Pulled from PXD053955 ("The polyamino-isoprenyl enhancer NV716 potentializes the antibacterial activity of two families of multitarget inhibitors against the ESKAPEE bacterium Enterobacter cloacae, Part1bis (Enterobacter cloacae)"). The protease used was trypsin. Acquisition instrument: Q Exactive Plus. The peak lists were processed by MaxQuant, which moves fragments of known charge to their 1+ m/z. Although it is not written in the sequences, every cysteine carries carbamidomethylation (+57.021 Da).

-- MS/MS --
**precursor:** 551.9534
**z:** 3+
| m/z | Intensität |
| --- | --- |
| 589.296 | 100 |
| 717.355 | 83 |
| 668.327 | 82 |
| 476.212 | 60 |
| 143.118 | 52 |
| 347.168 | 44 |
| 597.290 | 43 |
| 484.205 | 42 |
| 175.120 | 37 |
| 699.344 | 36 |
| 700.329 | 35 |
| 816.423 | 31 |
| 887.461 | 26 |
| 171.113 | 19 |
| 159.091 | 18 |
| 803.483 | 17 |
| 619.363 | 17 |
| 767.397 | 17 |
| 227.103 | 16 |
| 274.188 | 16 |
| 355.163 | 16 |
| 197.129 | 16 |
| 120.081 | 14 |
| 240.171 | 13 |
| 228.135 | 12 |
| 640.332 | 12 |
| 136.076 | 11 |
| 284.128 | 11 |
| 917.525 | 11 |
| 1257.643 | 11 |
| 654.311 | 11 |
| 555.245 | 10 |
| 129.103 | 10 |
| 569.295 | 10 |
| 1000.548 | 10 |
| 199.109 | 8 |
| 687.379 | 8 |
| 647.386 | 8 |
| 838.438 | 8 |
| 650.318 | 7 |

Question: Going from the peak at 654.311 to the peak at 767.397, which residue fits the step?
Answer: The residue matching the gap of 113.086 is leucine or isoleucine (L/I), residue mass 113.084.

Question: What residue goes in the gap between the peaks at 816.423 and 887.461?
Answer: Here the gap is 71.038, a match for alanine (A) with its residue mass of 71.037.

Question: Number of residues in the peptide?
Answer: Peptide length = 16 residues.

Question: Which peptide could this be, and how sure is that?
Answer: {"GLPEGAEIAVQLEGDR": "99%"}

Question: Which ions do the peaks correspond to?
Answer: y1 (175.120) | y3 (347.168) | y4 (476.212) | y5 (589.296) | y6 (717.355) | y7 (816.423) | y8 (887.461) | y9 (1000.548) | y12 (1257.643) | b2 (171.113) | b7 (654.311) | b8 (767.397) | b9 (838.438) | y6-18 (699.344) | y6-17 (700.329) | a2 (143.118) | a3 (240.171) | internal PE-28 (199.109) | internal PE (227.103) | internal VQ (228.135) | internal PEGA (355.163) | internal PEGAE (484.205) | internal PEGAEI (597.290)